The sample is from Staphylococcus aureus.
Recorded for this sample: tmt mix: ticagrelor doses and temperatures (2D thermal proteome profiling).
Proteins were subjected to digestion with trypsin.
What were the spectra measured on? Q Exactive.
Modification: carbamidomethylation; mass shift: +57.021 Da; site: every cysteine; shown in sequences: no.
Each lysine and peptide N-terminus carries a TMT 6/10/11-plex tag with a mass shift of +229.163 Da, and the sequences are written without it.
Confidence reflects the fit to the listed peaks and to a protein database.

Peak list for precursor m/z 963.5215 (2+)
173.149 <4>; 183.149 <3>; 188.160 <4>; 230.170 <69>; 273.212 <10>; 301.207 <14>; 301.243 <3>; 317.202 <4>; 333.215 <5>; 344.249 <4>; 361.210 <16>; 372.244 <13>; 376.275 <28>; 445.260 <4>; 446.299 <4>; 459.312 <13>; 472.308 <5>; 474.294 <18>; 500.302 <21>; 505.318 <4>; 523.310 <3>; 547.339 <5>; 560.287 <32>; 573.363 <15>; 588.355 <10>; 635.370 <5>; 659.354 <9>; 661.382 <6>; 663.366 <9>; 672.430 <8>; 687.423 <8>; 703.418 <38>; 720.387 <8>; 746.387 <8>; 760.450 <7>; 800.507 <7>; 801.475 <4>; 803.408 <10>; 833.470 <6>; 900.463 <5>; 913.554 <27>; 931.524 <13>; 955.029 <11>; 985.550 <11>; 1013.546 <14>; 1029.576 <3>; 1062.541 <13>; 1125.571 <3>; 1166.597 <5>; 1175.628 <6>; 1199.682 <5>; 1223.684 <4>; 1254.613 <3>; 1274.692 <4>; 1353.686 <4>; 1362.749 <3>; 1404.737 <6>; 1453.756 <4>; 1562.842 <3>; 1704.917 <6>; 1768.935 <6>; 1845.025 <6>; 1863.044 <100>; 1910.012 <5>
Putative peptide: MIVVESYDVNGNK, probability 99%
PTMs: only the fixed ones; Molecular formula: C79[13C]8H142N18[15N]2O26S; Share of listed intensity explained: 29%; Cleavages seen: 9 of 12; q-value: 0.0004; Protein's organism: Staphylococcus aureus; Precursor neutral mass: 1925.028 Da
Interpreted peaks: 230.170 = intact tag | 376.275 = y1 | 474.294 = b2 | 361.210 = b1 | 573.363 = b3 | 672.430 = b4 | 760.450 = y5 | 661.382 = y4 | 547.339 = y3 | 472.308 = y2-H2O | 333.215 = a1 | 1166.597 = b8 | 1353.686 = y10 | 446.299 = a2 | 801.475 = b5 | 1125.571 = y8 | 1254.613 = y9